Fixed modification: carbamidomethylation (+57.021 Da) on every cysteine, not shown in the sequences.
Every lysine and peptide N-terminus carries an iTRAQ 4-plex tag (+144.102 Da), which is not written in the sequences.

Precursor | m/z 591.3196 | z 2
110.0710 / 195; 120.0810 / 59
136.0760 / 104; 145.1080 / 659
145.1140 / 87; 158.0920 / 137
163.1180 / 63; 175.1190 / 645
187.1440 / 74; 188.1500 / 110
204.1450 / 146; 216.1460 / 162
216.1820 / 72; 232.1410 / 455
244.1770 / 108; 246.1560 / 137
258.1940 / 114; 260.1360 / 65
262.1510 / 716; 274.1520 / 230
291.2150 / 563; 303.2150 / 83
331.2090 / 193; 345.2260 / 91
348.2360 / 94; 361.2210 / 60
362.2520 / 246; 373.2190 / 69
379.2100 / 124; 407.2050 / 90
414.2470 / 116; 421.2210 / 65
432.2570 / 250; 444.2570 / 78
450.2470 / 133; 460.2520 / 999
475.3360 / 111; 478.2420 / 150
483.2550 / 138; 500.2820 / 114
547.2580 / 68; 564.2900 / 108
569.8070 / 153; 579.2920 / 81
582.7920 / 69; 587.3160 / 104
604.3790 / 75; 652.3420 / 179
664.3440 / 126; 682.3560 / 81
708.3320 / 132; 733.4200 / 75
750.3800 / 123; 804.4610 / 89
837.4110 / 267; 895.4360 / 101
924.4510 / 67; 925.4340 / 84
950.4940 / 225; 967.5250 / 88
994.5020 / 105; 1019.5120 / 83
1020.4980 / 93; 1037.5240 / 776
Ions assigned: y1 +R 175.12, y4 +PVE 500.28, y5 +S 587.32, y6 +Y 750.38, y7 +S 837.41, y8 +L 950.49, b1 +S 232.14, b2 +L 345.23, b3 +S 432.26, b5 +YS 682.36, y1-NH3 158.09, y4-NH3 483.26, b3-H2O 414.25, b5-H2O 664.34, a1 204.15, Imm-Y 136.08, cleaved tag 145.11
Match: SLSYSPVER (confidence 99%)
Mods: only the fixed ones
Chemical formula: C49[13C]3H84N13[15N]O17
Calculated monoisotopic mass: 1180.6210 Da
Bonds covered: 6 of 8
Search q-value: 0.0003
Protein match: Serine/arginine repetitive matrix protein 2 (Srrm2, Q8BTI8)
Residues: 2644-2652
Protein's organism: Mus musculus
Observed mass: 1180.625 Da
Stretches of unproven order: P6-E8

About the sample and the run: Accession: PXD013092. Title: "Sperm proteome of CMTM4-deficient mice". The material is from Mus musculus. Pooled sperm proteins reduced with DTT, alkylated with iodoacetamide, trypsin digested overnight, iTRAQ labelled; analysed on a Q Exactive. Sample conditions: material: sperm; itraq mix: Cmtm4 knockout and wild type. Protein cleavage by trypsin. The measurements were made on Q Exactive.